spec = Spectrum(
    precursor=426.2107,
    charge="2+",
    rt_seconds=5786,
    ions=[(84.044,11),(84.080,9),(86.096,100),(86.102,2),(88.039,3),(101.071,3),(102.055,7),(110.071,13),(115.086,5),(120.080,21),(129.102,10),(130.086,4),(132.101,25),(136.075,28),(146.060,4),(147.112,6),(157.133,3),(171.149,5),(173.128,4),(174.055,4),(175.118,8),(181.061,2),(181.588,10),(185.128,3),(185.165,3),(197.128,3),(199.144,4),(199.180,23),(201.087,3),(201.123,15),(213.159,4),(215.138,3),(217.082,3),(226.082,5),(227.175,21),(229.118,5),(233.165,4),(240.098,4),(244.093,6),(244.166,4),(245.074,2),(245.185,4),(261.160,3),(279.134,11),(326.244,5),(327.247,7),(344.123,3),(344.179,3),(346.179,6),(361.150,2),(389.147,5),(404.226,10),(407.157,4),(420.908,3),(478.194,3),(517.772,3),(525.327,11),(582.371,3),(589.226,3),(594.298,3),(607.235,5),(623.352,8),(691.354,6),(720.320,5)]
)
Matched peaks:
132.101 y1
245.185 y2
244.093 b2
407.157 b3
478.194 b4
607.235 b5
720.320 b6
227.175 y2-H2O
226.082 b2-H2O
389.147 b3-H2O
589.226 b5-H2O
102.055 a1
84.044 imm E-H2O
86.096 imm L/I
136.075 imm Y
Suggested sequence: ENYAELL (0.95)
Modified residues: none; Elemental formula: C38H58N8O14; Monoisotopic mass: 850.4072 Da; Precursor error: -0.5 ppm; Matched intensity: 45%; Backbone bonds with an ion: 5 of 6; From protein: Collagen alpha-1(VI) chain (COL6A1, P12109); Organism: Homo sapiens; Peptide ends: one end was not made by the enzyme

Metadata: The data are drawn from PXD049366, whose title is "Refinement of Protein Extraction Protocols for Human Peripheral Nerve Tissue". The sample comes from Homo sapiens. Digested with trypsin. MS2 spectra: HCD, acquired on Orbitrap Eclipse.